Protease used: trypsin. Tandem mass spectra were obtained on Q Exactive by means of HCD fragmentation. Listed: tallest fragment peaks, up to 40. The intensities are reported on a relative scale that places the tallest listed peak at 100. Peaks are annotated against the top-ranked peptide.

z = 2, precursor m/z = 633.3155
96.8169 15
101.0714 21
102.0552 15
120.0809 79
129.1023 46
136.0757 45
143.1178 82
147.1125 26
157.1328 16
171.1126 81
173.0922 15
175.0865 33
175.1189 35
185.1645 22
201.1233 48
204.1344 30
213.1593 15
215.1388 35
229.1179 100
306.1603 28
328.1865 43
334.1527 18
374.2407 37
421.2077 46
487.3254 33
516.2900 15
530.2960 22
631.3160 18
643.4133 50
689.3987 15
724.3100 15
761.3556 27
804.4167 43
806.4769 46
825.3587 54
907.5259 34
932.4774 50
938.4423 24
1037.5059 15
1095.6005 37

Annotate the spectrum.
175.1189 y1, 689.3987 y6, 804.4167 y7, 932.4774 y8, 334.1527 b2, 761.3556 b6, 306.1603 a2, 101.0714 imm Q, 120.0809 imm F

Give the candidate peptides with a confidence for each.
FWQDALQTTR
ID confidence: 99%
Competing matches: none

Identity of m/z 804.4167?
m/z 804.4167 is due to y7, that is, the last 7 residues (DALQTTR), charge 1+.

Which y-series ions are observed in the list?
y1, y6, y7 and y8.

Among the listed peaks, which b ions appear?
b2 and b6.